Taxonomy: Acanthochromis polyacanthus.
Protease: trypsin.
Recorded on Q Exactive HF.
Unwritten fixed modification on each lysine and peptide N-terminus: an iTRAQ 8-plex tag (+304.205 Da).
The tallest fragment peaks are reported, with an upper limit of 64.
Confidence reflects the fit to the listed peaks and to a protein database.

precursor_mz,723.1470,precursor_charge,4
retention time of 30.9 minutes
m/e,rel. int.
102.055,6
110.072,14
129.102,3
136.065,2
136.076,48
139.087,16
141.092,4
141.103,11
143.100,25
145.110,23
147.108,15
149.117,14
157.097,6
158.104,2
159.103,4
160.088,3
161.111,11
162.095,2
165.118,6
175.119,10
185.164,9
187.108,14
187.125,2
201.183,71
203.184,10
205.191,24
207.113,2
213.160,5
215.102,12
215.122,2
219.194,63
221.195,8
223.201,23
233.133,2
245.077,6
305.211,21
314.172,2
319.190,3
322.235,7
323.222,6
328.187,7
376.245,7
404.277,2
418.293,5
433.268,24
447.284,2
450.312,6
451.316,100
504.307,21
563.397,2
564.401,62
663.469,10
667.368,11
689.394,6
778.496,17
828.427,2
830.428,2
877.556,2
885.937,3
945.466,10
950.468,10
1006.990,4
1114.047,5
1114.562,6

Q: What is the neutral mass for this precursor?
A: Take the m/z, subtract 1.00728, multiply what remains by 4, and you get 2888.559 Da.

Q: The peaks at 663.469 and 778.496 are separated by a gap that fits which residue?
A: Taking the difference yields 115.027, in agreement with aspartate (D), residue mass 115.027.

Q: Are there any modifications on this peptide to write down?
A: No modifications to list.

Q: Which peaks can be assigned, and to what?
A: 451.316 [y1]; 564.401 [y2]; 663.469 [y3]; 778.496 [y4]; 877.556 [y5]; 433.268 [b1]; 504.307 [b2]; 667.368 [b3]; 830.428 [b4]; 945.466 [b5]; 689.394 [b6²⁺]; 828.427 [b8²⁺]; 885.937 [b9²⁺]; 950.468 [b10²⁺]; 1006.990 [b11²⁺]; 1114.047 [b13²⁺]; 185.164 [internal LV-CO]; 187.108 [internal VD-CO]; 213.160 [internal LV]; 215.102 [internal VD]; 245.077 [internal DE]; 314.172 [internal VDV]; 328.187 [internal LVD]; 102.055 [imm(E)]; 136.076 [imm(Y)]; 305.211 [cleaved tag]

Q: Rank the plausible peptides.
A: QAYYDKYDDELVDVLK
Confidence in the match: secure, 99%